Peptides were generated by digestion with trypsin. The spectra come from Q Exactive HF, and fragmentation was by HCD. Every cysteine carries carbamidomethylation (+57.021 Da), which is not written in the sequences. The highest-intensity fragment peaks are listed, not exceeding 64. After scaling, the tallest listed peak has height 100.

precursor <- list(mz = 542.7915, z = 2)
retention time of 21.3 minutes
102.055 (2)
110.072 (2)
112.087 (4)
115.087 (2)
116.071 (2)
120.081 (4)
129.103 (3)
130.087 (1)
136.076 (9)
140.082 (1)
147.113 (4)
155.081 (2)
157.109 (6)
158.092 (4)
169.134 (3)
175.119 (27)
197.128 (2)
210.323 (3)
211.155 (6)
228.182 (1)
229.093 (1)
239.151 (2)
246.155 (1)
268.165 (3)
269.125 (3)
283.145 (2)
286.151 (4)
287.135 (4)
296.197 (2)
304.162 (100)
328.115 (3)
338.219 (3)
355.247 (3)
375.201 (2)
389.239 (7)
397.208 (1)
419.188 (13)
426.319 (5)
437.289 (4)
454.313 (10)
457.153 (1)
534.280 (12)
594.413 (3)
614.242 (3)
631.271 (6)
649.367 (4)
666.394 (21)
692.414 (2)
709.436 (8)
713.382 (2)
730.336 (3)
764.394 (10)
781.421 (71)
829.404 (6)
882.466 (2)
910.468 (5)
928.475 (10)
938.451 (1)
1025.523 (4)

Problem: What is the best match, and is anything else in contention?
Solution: RVVVPDDER
Probability: 99%

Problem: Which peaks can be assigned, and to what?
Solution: {"y1+": 175.119, "y2+": 304.162, "y3+": 419.188, "y5+": 631.271, "y6+": 730.336, "y7+": 829.404, "y8+": 928.475, "b3+": 355.247, "b4+": 454.313, "b6+": 666.394, "b7+": 781.421, "b8+": 910.468, "y1-H2O+": 157.109, "y1-NH3+": 158.092, "y2-H2O+": 286.151, "y2-NH3+": 287.135, "y5-NH3+": 614.242, "b2-NH3+": 239.151, "b3-NH3+": 338.219, "b4-NH3+": 437.289, "b6-NH3+": 649.367, "b7-NH3+": 764.394, "a2+": 228.182, "a4+": 426.319, "a8+": 882.466, "parent-NH3++": 534.280, "int(VP-CO)": 169.134, "int(VP)": 197.128, "int(VVP)": 296.197, "int(PDD)": 328.115, "int(PDDE)": 457.153, "Imm-E": 102.055, "Imm-R-NH3": 112.087}

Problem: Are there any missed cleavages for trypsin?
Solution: Uncut after R1; total 1.

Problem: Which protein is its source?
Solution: Carbamoyl phosphate synthase large chain (carB1, Q181J0), residues 423 to 431; number of other genes with the same peptide: 1.